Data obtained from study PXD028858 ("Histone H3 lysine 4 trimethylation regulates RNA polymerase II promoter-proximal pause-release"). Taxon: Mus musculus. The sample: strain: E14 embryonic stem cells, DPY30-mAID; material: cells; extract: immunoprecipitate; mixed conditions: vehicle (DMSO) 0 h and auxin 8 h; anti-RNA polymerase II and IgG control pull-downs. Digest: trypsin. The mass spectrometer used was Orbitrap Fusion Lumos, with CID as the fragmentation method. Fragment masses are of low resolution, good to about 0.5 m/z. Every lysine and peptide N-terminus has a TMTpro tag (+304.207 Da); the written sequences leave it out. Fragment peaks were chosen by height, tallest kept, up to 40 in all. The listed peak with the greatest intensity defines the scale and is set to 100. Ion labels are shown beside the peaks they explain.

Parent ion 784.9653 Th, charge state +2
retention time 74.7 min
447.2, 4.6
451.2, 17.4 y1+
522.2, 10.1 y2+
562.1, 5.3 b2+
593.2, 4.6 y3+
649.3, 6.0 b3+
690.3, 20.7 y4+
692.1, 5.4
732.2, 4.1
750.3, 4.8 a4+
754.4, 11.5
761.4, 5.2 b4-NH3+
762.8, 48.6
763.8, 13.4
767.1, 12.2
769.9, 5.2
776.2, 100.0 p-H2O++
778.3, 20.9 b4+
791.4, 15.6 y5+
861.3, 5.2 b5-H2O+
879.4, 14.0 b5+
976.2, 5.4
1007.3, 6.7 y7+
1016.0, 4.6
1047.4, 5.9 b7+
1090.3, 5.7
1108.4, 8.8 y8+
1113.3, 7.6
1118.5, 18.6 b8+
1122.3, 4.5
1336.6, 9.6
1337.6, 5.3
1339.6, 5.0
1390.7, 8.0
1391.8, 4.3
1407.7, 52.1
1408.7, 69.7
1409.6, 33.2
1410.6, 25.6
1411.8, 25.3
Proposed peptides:
- RTSETPAAK [very high, 99%]
Molecular formula: C55[13C]14H119N15[15N]4O21
Calculated mass: 1567.9179 Da
Matched intensity: 42%
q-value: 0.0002
Source protein: General transcription factor IIF subunit 1 (Gtf2f1, Q3THK3)
Order taken from the database: none